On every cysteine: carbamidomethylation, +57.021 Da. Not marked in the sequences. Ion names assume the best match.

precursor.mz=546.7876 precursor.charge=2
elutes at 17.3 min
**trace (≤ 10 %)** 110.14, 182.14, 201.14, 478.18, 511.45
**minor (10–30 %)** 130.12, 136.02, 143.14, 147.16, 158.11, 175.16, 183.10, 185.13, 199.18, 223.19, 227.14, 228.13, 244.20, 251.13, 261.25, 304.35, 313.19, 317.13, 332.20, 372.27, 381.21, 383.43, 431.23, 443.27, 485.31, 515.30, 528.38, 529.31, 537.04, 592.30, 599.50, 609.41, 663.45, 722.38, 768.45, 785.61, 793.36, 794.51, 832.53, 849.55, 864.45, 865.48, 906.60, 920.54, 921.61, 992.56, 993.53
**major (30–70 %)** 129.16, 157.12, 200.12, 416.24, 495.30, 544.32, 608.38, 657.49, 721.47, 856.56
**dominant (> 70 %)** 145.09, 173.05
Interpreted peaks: {"147.16": "y1+", "381.21": "y3+", "495.30": "y4+", "608.38": "y5+", "721.47": "y6+", "849.55": "y7+", "920.54": "y8+", "173.05": "b2+", "244.20": "b3+", "372.27": "b4+", "485.31": "b5+", "129.16": "y1-H2O+", "832.53": "y7-NH3+", "145.09": "a2+", "609.41": "y5+ 13C", "722.38": "y6+ 13C", "921.61": "y8+ 13C"}
Best hit: TAAQILNSM(ox)K
Confidence: 99%
Calculated monoisotopic mass: 1091.5645 Da; Explained intensity: 41%; Cleavages seen: 7 of 9; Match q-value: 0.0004; Protein match: Flagellar motor switch protein FliG (fliG, P57176); Position in protein: 198-207; Neutral mass: 1091.561 Da

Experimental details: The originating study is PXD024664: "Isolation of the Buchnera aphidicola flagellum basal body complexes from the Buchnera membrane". The sample was obtained from Buchnera aphidicola str. APS (Acyrthosiphon pisum). Recorded for this sample: strain: APS (symbiont of Acyrthosiphon pisum); material: Buchnera cells isolated from pea aphids; host: Acyrthosiphon pisum line LSR1, 4th instar. Digestion enzyme: trypsin. Recorded on Orbitrap Fusion. The fragment scans are low resolution (about ±0.5 m/z).